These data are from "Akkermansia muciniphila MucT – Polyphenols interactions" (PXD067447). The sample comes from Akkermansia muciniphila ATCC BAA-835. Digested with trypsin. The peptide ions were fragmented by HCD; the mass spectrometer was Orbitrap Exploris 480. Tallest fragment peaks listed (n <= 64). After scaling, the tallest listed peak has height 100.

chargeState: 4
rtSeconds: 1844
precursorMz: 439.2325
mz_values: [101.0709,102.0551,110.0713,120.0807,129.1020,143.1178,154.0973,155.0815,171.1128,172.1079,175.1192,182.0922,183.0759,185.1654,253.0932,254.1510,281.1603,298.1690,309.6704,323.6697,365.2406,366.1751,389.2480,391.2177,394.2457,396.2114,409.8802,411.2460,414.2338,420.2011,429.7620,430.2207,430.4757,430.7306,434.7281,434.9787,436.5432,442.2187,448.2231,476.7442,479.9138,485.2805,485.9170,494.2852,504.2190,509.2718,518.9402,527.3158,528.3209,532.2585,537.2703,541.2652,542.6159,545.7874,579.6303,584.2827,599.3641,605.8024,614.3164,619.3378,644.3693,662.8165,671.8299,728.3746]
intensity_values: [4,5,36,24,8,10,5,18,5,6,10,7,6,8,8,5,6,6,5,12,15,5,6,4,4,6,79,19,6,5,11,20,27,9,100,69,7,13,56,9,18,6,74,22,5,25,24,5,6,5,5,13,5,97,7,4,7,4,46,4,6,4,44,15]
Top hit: QAVLDHCEELARTLR (high)
Calculated monoisotopic mass: 1752.8941 Da
Matched intensity: 76%
Bonds covered: 11 of 14
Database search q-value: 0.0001
Explained peaks: 101.0709 (a1); 102.0551 (imm(E)); 110.0713 (imm(H)); 143.1178 (internal AV-CO); 171.1128 (internal AV); 172.1079 (a2); 175.1192 (y1); 182.0922 (b2-H2O); 183.0759 (b2-NH3); 253.0932 (internal DH); 281.1603 (b3-H2O); 323.6697 (b6-H2O^2); 365.2406 (y6^2); 366.1751 (internal LDH); 389.2480 (y3); 394.2457 (b4-H2O); 409.8802 (y10^3); 429.7620 (y7^2); 434.7281 (parent-H2O^4); 434.9787 (parent-NH3^4); 448.2231 (y11^3); 485.2805 (y8-H2O^2); 485.9170 (y12^3); 494.2852 (y8^2); 504.2190 (b9-H2O^2); 509.2718 (b5-H2O); 518.9402 (y13^3); 528.3209 (y4-NH3); 537.2703 (y9-NH3^2); 542.6159 (y14^3); 545.7874 (y9^2); 599.3641 (y5-NH3); 605.8024 (y10-NH3^2); 614.3164 (y10^2); 671.8299 (y11^2); 728.3746 (y12^2)